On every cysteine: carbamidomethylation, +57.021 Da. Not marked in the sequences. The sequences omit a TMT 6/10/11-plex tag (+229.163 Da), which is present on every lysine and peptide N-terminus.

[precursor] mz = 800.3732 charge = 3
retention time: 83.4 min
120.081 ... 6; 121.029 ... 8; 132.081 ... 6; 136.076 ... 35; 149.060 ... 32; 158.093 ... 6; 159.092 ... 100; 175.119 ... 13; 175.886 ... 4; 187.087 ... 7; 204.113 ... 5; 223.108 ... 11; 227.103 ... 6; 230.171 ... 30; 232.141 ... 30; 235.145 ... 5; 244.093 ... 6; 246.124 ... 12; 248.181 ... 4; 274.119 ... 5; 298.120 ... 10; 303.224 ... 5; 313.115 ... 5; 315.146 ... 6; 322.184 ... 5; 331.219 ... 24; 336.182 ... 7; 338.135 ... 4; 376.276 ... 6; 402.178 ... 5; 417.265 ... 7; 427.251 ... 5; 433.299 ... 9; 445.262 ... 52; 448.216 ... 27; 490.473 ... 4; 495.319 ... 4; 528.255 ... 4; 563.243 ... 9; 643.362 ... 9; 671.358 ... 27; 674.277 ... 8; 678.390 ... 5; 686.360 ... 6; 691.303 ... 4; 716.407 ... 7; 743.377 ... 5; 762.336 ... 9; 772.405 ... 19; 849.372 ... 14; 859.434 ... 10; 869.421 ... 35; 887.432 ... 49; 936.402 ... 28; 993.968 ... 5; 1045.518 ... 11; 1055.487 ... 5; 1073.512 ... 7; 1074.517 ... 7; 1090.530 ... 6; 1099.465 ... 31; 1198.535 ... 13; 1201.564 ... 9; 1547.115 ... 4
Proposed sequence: TNPEESWQVYSSAQDSEGR 0.99
Modifications: only the fixed ones
Molecular formula: C98[13C]4H152N27[15N]O39
Share of listed intensity explained: 76%
Bond coverage: 15 of 18
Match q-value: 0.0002
Source protein: Noelin (Olfm1, O88998)
Taxon: Mus musculus
Measured neutral mass: 2398.098 Da
Peak labels: imm Y at 136.076 | y1-NH3 at 158.093 | imm W at 159.092 | y1 at 175.119 | internal PE at 227.103 | tag ion at 230.171 | y2 at 232.141 | internal QD at 244.093 | internal SW-CO at 246.124 | internal SW at 274.119 | a1 at 303.224 | internal WQ at 315.146 | b1 at 331.219 | internal YSS at 338.135 | internal SWQ at 402.178 | a2 at 417.265 | b2-H2O at 427.251 | b2 at 445.262 | y4 at 448.216 | y5 at 563.243 | a4 at 643.362 | b4 at 671.358 | y6-NH3 at 674.277 | y6 at 691.303 | y7 at 762.336 | y8 at 849.372 | a6 at 859.434 | b6-H2O at 869.421 | b6 at 887.432 | y9 at 936.402 | a7 at 1045.518 | b7 at 1073.512 | b7 iso1 at 1074.517 | y10 at 1099.465 | y11 at 1198.535 | b8 at 1201.564

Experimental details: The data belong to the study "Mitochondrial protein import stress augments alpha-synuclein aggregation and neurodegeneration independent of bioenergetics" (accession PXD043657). The specimen is from Mus musculus. The proteins underwent trypsin digestion. What were the spectra measured on? Orbitrap Fusion Lumos.